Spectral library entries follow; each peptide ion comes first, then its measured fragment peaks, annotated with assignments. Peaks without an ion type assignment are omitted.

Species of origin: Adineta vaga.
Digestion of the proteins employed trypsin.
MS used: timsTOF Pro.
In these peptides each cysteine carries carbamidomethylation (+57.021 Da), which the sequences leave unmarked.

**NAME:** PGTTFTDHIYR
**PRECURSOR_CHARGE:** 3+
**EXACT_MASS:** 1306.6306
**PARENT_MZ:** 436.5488
peak_mz,Relative,Ion
338.184,37,y2
352.180,11,y5++
451.267,29,y3
526.765,17,y8++
527.262,20,y8++ iso1
571.302,9,y4-NH3
588.330,52,y4
605.793,8,y10++
685.338,9,y5-H2O
686.322,9,y5-NH3
703.352,46,y5
804.402,100,y6
933.459,8,y7-H2O
951.470,28,y7
1052.518,14,y8
Chance of being right: 99%